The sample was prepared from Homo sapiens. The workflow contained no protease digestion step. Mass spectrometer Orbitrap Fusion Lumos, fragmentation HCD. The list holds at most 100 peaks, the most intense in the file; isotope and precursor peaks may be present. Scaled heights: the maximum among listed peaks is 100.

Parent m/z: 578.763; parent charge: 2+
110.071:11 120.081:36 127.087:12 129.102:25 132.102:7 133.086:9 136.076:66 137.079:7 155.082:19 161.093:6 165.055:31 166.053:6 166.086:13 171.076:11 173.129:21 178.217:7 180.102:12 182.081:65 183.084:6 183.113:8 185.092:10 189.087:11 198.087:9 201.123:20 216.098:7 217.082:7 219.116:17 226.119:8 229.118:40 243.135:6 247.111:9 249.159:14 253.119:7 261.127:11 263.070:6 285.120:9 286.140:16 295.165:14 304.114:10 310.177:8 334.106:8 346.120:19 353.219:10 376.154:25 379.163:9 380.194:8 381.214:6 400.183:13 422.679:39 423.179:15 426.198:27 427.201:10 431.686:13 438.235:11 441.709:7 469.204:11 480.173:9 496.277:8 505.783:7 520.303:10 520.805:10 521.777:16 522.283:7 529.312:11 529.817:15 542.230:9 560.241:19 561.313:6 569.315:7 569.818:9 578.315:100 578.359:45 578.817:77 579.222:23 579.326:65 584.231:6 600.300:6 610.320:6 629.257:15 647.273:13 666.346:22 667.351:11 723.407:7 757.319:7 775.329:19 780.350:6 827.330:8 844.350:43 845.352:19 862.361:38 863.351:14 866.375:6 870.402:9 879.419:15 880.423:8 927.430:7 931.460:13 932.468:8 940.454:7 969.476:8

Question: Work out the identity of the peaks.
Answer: y1 +Y 182.081 | y2 +L 295.165 | b2 +LM[Oxidation] 261.127 | b3 +D 376.154 | b5 +PS 560.241 | b6 +S 647.273 | b7 +Q 775.329 | b8 +S 862.361 | b5-H2O 542.230 | b6-H2O 629.257 | b7-H2O 757.319 | b8-H2O 844.350 | int PSSQ 400.183 | int PSSQSL 600.300 | imm. Y 136.076 | imm. Y 13C 137.079 | y1 13C 183.084 | b8-H2O 13C 845.352

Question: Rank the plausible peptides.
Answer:
1. LM[Oxidation]DPSSQSLY | confident

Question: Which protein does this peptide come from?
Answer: Unconventional myosin-XVB (MYO15B, Q96JP2), residues 3018 to 3027.

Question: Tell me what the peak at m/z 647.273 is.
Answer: You are looking at b6 at m/z 647.273, which corresponds to the first 6 residues (LMDPSS), charge 1+.

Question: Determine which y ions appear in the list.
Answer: y1 and y2.